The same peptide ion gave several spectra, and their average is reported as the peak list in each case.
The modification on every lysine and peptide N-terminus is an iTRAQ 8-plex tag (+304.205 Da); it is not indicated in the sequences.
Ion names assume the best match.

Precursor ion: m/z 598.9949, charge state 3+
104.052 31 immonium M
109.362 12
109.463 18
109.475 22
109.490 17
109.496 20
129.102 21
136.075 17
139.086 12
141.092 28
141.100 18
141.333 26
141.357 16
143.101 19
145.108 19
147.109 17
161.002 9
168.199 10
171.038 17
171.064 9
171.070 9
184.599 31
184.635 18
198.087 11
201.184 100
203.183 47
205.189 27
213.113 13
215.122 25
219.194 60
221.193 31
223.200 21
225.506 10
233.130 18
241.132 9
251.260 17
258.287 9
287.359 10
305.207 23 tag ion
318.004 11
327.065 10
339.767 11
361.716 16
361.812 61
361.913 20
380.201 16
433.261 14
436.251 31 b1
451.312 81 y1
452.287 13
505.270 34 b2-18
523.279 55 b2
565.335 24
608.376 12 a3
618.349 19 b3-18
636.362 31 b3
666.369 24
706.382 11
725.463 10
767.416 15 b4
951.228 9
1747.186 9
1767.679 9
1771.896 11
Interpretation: MSIMNTAGSFK (99%)
Formula: C64[13C]14H131N19[15N]2O22S2
Intensity explained: 24%
Backbone bonds with an ion: 5 of 10
From protein: Alpha-glucan phosphorylase 1 (PHS1, Q9LIB2)
Protein's organism: Arabidopsis thaliana
Order not fixed by the main ion series: N5-F10

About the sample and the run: Material from Arabidopsis thaliana was analysed. The experiment used HCD for fragmentation.